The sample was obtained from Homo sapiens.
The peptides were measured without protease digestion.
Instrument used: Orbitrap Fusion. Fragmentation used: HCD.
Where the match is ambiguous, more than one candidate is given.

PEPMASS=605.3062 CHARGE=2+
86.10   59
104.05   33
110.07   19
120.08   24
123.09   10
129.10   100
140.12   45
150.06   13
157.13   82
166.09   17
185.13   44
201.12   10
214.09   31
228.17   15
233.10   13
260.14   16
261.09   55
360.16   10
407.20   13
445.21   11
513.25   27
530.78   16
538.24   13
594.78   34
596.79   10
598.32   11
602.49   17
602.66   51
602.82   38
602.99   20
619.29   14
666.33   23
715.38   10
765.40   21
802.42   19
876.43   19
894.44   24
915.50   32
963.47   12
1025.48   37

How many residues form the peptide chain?
A total of 10 residues.

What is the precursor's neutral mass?
That works out to 1208.598 Da: (m/z − 1.00728) × 2.

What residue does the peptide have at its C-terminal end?
The residue is methionine (M).

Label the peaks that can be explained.
86.10 imm. L/I; 104.05 imm. M; 150.06 y1+; 157.13 a2+; 185.13 b2+; 228.17 internal-VK; 260.14 internal-KM; 261.09 y2-H2O+; 360.16 internal-MEV; 407.20 y3+; 445.21 b4+; 513.25 y8++; 530.78 b9++; 538.24 y4+; 596.79 precursor-NH3++; 666.33 y5+; 765.40 y6+; 876.43 y7-H2O+; 894.44 y7+; 1025.48 y8+

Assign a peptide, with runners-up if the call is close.
ALMEVKMKEM
Posterior probability: 0.99

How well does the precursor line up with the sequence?
The theoretical m/z is 605.3056, which gives an error of +0.9 ppm.

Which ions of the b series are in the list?
b2, b4 and b9.

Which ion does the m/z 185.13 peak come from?
The ion observed at m/z 185.13 is b2+. It represents the first 2 residues (AL), charge 1+.

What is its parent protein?
THAP domain-containing protein 11 (THAP11, Q96EK4), residues 269 to 278.